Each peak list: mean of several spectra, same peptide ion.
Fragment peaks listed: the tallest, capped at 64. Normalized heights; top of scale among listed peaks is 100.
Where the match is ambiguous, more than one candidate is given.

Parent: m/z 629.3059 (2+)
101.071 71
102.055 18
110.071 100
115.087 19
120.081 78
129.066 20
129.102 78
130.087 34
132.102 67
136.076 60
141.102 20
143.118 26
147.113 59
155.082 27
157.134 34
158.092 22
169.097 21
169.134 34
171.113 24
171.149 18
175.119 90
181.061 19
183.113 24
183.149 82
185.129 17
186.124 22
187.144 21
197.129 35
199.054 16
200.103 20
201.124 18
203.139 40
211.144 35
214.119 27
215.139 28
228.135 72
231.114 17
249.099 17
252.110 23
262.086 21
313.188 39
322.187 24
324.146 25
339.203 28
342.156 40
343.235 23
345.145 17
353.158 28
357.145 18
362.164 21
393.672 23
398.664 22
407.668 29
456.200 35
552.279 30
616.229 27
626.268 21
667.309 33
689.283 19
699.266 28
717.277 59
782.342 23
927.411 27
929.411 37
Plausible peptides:
1. GFHNC[Carbamidomethyl]TPIQAL (near certain)
Mods: carbamidomethylation on C5 | Formula: C55H84N16O16S | Monoisotopic mass: 1256.5972 Da | Cleavages seen: 8 of 10 | Species: Escherichia coli | Residues the ladder does not order: G1-H3
Fragment ions:
101.071 71 imm Q
102.055 18 ?
110.071 100 imm H
115.087 19 ?
120.081 78 imm F
129.066 20 ?
129.102 78 ?
130.087 34 ?
132.102 67 y1
136.076 60 ?
141.102 20 ?
143.118 26 ?
147.113 59 ?
155.082 27 ?
157.134 34 ?
158.092 22 ?
169.097 21 ?
169.134 34 ?
171.113 24 ?
171.149 18 ?
175.119 90 ?
181.061 19 ?
183.113 24 ?
183.149 82 ?
185.129 17 y2-H2O
186.124 22 ?
187.144 21 ?
197.129 35 ?
199.054 16 ?
200.103 20 ?
201.124 18 ?
203.139 40 y2
211.144 35 ?
214.119 27 ?
215.139 28 ?
228.135 72 ?
231.114 17 ?
249.099 17 ?
252.110 23 ?
262.086 21 ?
313.188 39 y3-H2O
322.187 24 ?
324.146 25 b3-H2O
339.203 28 internal-PIQ
342.156 40 b3
343.235 23 ?
345.145 17 ?
353.158 28 ?
357.145 18 ?
362.164 21 ?
393.672 23 ?
398.664 22 b7-H2O^2
407.668 29 b7^2
456.200 35 b4
552.279 30 ?
616.229 27 b5
626.268 21 ?
667.309 33 ?
689.283 19 a6
699.266 28 b6-H2O
717.277 59 b6
782.342 23 ?
927.411 27 b8
929.411 37 ?

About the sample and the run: The sample comes from Escherichia coli. Fragmentation was done with HCD.